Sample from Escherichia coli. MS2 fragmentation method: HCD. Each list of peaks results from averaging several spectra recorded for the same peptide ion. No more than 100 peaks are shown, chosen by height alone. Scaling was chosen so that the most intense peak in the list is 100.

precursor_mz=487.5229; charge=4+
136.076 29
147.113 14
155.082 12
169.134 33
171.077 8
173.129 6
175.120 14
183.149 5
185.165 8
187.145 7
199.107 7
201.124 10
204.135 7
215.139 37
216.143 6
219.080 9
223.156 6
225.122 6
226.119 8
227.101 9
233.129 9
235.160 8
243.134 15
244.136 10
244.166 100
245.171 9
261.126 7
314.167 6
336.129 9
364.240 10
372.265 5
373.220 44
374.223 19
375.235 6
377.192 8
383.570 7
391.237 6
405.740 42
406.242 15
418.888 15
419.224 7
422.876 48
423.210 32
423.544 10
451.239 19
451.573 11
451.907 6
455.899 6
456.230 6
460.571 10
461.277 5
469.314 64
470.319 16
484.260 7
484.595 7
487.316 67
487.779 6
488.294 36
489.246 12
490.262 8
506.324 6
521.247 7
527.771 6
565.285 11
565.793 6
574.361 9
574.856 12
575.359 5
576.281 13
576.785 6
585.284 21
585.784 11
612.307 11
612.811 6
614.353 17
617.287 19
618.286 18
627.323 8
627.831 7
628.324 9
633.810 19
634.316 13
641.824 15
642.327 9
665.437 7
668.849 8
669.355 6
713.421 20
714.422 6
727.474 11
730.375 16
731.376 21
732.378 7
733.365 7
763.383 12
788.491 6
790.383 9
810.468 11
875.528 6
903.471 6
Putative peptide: E(-18.01)SHGKLEYKDIPVPKPK, 99%
Calculated monoisotopic mass: 1946.0625 Da; Explained intensity: 30%; Bonds covered: 11 of 16; Order not shown by the fragments: E1-H3, G4-K5, L6-E7, Y8-K9
Assigned peaks: {"136.076": "imm Y", "147.113": "y1", "171.077": "a2", "235.160": "y4^2", "244.166": "y2", "245.171": "y2 M+1", "261.126": "b5^2", "336.129": "b3", "372.265": "y3", "460.571": "b12^3", "469.314": "y4", "470.319": "y4 M+1", "521.247": "b5", "527.771": "b9^2", "576.281": "b10-H2O^2", "576.785": "b10-H2O^2 M+1", "585.284": "b10^2", "585.784": "b10^2 M+1", "641.824": "b11^2", "642.327": "b11^2 M+1", "665.437": "y6", "731.376": "b13-NH3^2", "763.383": "b7", "875.528": "y8-H2O"}